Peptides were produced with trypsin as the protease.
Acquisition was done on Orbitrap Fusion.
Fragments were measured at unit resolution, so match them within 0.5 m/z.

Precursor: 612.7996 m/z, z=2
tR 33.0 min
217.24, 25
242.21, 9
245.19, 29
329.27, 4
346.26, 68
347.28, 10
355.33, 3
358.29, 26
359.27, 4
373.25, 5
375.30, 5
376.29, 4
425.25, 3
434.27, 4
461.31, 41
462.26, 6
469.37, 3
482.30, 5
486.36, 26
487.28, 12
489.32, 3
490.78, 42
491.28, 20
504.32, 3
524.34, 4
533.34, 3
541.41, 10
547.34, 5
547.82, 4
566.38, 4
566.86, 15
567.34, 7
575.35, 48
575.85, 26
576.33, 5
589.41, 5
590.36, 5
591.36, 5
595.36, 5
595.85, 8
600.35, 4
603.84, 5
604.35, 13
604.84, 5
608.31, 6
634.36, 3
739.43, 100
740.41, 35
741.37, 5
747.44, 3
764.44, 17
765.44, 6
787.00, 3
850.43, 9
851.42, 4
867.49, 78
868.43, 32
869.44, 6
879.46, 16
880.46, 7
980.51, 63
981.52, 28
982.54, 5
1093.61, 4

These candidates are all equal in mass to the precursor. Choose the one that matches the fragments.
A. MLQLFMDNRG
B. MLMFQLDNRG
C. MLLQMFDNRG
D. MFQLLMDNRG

Selected: C, MLLQMFDNRG. Matched ions (b and y): 13 for A, 12 for B, 16 for C and 7 for D.

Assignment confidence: 0.90
Assigned peaks: 346.26 -> y3 +NRG | 461.31 -> y4 +D | 608.31 -> y5 +F | 739.43 -> y6 +M | 867.49 -> y7 +Q | 434.27 -> y7++ | 980.51 -> y8 +L | 490.78 -> y8++ | 1093.61 -> y9 +L | 547.34 -> y9++ | 245.19 -> b2 +ML | 358.29 -> b3 +L | 486.36 -> b4 +Q | 764.44 -> b6 +MF | 879.46 -> b7 +D | 575.35 -> b9++ +NR | 329.27 -> y3-NH3 | 590.36 -> y5-H2O | 850.43 -> y7-NH3 | 469.37 -> b4-NH3 | 600.35 -> b5-NH3 | 747.44 -> b6-NH3 | 217.24 -> a2 | 589.41 -> a5 | 603.84 -> parent-H2O++ | 359.27 -> b3 13C | 462.26 -> y4 13C | 740.41 -> y6 13C | 765.44 -> b6 13C | 851.42 -> y7-NH3 13C | 868.43 -> y7 13C | 880.46 -> b7 13C | 981.52 -> y8 13C